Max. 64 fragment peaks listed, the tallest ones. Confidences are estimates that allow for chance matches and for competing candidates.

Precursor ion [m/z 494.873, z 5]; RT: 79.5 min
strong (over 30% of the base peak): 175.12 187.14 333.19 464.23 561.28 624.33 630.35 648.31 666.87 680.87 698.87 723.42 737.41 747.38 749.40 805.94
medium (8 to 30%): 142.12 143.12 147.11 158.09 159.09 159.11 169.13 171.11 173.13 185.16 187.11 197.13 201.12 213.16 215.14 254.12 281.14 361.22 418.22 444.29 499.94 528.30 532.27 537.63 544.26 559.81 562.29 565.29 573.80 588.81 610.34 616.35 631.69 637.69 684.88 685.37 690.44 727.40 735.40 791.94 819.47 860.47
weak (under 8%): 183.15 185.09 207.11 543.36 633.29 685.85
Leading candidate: LTLSYNRRGDLAIHLVSPMGTR
Conf.: very high, 98%
PTMs: none
Explained intensity: 56%
Species: Equus caballus
Fragment assignments: b12(2+) = 680.87, y3 = 333.19, y6 = 648.31, b13(2+) = 737.41, y1 = 175.12, b14(2+) = 805.94, y7 = 747.38, y5 = 561.28, a2 = 187.14, y4 = 464.23, internal-LV-28 = 185.16, b14(3+) = 537.63, y1-17 = 158.09, b2 = 215.14, b10(2+) = 588.81, y5(2+) = 281.14, internal-LS = 201.12, internal-LS-28 = 173.13, y8 = 860.47, internal-VS = 187.11, b2-18 = 197.13, internal-LV = 213.16, internal-VS-28 = 159.11, y5-17 = 544.26, internal-SP = 185.09

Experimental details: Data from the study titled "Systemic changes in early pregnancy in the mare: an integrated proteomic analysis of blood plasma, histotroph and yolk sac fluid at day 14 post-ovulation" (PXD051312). Species sampled: Equus caballus. Plasma lysed in Na2CO3 with inhibitors, sonicated, urea/thiourea denatured, reduced (DTT), alkylated (iodoacetamide), Lys-C/trypsin digested, lipids precipitated with formic acid, desalted; processed in batches of 12; LC-MS/MS on Orbitrap (Exactive Plus / Exploris 480). The peptides result from digestion with trypsin. Dissociation method: HCD.